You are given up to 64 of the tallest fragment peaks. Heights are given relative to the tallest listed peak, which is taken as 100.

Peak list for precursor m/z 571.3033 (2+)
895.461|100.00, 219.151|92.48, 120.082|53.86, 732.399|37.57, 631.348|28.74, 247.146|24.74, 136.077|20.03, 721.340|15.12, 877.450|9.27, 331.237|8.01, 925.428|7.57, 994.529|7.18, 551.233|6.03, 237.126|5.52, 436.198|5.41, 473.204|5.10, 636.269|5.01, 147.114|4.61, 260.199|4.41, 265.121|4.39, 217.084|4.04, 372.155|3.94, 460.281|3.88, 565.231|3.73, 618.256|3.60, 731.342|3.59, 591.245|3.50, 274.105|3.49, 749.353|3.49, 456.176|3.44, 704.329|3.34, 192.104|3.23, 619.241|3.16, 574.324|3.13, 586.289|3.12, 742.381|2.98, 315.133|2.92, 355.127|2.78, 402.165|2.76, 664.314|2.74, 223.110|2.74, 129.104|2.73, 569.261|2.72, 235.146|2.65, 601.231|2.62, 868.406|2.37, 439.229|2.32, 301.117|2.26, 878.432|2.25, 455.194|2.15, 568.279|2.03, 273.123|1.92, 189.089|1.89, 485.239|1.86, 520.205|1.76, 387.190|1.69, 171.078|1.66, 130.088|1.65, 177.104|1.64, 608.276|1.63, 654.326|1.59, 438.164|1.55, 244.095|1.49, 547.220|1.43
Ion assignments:
120.08  immonium F
129.10  y1-H2O
130.09  y1-NH3
136.08  immonium Y
147.11  y1
219.15  a2
237.13  int(YT-CO)
244.10  int(NE)
247.15  b2
260.20  y2
265.12  int(YT)
273.12  int(TGN)
301.12  int(GNE)
315.13  int(NEA)
331.24  y3
372.16  int(GNEA)
402.17  int(TGNE)
439.23  y8-H2O²⁺
460.28  y4
568.28  b5
574.32  y5
631.35  y6
664.31  b6-H2O
732.40  y7
877.45  y8-H2O
878.43  y8-NH3
895.46  y8
994.53  y9
Sequence: FVYTGNEALK, 0.99
Modifications: none
Theoretical neutral mass: 1140.5815 Da
Matched intensity: 78%
Cleavages seen: 9 of 9
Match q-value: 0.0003
Residues whose order the peaks leave open: none
Looks chimeric with: TDGFGIDTC(cam)R (2+), giving b2 217.08, b3 274.11, y3 436.20, y4 551.23, y6 721.34, y7 868.41, y8 925.43

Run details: The sample was digested using trypsin. Note that the data were acquired on Orbitrap Fusion Lumos with HCD fragmentation.